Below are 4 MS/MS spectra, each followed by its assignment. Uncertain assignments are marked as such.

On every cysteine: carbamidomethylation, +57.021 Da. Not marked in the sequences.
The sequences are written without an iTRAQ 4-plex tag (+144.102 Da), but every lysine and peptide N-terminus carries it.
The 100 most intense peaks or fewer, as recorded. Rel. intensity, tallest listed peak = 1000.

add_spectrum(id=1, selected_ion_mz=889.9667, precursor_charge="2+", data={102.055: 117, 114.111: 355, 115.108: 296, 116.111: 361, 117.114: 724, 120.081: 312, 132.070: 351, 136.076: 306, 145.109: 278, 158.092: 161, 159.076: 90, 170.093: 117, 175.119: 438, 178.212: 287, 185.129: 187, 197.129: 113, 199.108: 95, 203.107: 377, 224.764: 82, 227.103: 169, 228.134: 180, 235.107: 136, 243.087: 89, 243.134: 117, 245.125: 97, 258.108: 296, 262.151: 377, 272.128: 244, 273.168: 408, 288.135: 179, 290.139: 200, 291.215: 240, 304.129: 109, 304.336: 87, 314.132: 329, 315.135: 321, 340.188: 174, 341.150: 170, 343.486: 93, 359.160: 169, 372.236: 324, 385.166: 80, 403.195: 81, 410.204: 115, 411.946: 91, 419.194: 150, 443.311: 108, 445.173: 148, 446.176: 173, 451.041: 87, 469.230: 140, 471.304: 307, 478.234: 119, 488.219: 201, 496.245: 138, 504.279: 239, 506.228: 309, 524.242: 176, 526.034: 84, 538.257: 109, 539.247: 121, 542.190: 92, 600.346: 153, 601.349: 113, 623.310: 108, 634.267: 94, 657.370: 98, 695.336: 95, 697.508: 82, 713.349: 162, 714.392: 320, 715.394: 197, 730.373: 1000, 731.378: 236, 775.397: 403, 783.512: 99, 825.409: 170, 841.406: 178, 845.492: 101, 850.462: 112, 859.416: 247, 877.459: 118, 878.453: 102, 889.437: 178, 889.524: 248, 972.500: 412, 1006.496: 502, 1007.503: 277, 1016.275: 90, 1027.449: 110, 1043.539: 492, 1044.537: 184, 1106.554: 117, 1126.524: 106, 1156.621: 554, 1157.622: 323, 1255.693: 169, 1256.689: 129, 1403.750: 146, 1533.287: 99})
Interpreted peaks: none
Possible peptides: not identified

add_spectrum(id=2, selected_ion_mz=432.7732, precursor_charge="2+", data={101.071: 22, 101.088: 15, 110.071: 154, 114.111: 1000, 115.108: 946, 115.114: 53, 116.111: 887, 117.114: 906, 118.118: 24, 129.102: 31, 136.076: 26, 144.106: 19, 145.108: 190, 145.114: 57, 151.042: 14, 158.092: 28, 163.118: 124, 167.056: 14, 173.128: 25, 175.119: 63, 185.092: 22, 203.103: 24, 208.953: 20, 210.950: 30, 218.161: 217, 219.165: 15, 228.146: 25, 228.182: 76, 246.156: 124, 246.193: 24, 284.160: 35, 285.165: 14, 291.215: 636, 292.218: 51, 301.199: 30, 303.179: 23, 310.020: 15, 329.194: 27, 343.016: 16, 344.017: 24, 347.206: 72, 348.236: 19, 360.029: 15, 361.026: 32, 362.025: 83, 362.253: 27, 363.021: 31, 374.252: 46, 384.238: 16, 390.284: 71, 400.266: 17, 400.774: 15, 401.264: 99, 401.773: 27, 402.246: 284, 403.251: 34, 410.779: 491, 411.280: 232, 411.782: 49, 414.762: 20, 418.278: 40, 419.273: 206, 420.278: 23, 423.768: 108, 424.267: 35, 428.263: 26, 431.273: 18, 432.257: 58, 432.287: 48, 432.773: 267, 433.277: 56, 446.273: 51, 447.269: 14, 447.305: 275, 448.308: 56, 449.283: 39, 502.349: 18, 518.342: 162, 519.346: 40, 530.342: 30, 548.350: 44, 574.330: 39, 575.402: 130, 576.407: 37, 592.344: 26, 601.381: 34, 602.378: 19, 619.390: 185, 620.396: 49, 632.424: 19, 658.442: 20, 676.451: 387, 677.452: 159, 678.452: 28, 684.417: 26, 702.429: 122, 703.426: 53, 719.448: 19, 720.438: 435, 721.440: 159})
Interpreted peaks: none
Possible peptides: not identified

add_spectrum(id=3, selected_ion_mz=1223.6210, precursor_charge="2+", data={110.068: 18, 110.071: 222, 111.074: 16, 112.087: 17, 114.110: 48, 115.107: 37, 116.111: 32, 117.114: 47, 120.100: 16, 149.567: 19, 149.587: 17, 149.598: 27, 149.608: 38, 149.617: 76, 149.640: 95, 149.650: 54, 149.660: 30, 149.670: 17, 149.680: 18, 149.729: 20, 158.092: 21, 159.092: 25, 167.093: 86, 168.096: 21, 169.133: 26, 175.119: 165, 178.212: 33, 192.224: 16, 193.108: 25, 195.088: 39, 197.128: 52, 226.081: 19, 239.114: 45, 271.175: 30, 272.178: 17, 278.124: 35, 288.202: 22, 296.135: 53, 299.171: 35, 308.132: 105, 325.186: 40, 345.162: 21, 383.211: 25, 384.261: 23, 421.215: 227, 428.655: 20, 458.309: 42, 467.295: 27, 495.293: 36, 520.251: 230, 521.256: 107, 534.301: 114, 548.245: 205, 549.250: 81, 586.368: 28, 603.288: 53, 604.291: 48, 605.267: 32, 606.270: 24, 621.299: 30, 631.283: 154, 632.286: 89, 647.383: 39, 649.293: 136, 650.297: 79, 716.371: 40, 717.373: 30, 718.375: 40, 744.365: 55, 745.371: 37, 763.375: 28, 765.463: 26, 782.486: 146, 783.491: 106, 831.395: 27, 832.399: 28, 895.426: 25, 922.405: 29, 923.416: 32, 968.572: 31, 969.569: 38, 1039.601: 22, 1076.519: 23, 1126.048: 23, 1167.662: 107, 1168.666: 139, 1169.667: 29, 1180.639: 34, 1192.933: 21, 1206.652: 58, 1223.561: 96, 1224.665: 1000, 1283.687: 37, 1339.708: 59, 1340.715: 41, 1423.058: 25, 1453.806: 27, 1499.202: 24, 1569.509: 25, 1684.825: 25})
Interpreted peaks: none
Possible peptides: no peptide assigned

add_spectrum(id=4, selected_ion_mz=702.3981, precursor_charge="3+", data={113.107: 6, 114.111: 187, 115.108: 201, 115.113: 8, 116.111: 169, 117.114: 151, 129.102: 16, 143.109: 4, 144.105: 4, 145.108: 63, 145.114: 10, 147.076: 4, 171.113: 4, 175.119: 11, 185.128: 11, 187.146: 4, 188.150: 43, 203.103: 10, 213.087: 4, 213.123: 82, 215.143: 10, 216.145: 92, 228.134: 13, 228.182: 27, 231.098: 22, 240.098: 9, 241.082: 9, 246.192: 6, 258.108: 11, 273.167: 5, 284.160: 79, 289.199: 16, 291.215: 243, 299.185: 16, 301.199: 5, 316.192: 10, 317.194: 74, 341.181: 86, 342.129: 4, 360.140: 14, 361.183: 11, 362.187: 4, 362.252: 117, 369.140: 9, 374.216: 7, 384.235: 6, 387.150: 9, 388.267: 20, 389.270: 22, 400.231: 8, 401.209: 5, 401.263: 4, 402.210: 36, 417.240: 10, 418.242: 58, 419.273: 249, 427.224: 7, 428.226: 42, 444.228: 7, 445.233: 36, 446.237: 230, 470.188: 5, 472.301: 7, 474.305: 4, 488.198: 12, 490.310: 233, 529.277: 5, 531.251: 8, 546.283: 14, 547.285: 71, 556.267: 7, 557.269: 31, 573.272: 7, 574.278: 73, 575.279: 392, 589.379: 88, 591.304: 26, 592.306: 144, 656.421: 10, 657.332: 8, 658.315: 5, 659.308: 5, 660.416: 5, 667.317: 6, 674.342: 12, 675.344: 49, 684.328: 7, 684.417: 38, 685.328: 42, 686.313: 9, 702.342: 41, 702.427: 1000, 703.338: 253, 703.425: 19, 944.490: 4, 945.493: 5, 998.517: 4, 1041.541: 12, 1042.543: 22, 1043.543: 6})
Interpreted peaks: none
Possible peptides: no confident match

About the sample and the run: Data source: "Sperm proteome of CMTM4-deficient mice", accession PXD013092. Sample source (organism): Mus musculus. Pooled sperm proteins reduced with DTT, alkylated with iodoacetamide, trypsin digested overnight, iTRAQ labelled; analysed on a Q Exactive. Proteins were subjected to digestion with trypsin. Recorded on Q Exactive.